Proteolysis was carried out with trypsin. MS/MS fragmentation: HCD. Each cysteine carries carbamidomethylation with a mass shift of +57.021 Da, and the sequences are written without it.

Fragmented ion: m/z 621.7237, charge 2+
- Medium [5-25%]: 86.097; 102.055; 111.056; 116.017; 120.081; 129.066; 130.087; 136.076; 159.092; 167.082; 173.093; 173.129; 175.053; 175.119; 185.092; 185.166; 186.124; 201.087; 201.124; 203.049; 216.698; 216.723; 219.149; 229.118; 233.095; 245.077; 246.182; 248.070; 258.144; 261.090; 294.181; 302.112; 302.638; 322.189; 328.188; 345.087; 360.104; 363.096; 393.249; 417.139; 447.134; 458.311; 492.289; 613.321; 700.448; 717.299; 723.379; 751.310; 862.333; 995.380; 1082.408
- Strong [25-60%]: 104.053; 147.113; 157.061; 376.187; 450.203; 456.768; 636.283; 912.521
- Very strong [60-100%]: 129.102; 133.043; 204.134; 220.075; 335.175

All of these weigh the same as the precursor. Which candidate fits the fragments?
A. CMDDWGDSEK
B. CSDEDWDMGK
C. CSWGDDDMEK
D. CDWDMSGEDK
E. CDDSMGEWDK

The answer is B, CSDEDWDMGK.

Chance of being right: 0.99
Identified fragments: y1 at 147.113; y2 at 204.134; y3 at 335.175; y4 at 450.203; y5 at 636.283; y6 at 751.310; y8 at 995.380; y9 at 1082.408; b2 at 248.070; b3 at 363.096; y1-H2O at 129.102; y1-NH3 at 130.087; y2-H2O at 186.124; y7-H2O at 862.333; b3-H2O at 345.087; a1 at 133.043; a2 at 220.075; internal DE at 245.077; internal DW at 302.112; internal DED at 360.104; internal DWD at 417.139; internal SDED at 447.134; imm. E at 102.055; imm. M at 104.053; imm. W at 159.092